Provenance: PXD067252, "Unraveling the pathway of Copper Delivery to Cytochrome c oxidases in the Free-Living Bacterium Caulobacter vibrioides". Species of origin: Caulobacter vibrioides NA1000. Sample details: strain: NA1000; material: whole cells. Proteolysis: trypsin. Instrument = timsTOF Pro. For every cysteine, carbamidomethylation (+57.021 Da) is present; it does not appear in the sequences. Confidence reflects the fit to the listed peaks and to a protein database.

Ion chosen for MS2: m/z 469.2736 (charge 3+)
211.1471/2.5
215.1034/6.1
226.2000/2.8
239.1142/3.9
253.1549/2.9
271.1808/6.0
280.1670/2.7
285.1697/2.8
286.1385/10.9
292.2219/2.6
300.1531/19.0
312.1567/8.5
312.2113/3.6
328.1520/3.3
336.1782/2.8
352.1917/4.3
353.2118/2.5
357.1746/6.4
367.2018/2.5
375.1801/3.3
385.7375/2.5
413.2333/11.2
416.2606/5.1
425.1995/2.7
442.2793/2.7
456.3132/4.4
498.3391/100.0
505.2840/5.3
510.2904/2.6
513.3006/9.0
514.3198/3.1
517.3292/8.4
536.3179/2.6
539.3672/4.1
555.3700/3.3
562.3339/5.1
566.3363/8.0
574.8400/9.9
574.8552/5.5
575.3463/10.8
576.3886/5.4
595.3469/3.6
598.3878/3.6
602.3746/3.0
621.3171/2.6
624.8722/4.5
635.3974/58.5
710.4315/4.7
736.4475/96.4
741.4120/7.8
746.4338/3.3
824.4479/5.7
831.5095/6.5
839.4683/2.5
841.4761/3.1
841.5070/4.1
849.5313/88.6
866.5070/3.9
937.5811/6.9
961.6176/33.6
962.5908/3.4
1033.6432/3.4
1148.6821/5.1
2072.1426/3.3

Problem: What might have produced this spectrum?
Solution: SAVDAILTHPLIR
Estimated confidence: 90%
Close rivals: nothing close

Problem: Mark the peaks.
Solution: int(VD) (215.1034), int(TH) (239.1142), y_2-NH3 (271.1808), int(AVD) (286.1385), int(DAI) (300.1531), int(AVDA) (357.1746), y_7-H2O^2+ (416.2606), y_4 (498.3391), y_9^2+ (517.3292), y_10-NH3^2+ (566.3363), y_10^2+ (574.8400), y_10^2+ isotope (575.3463), y_5 (635.3974), y_6 (736.4475), y_7-H2O (831.5095), y_7 (849.5313), y_9 (1033.6432), y_10 (1148.6821)

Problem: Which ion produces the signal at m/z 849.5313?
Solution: m/z 849.5313 is y_7: the last 7 residues (LTHPLIR), charge 1+.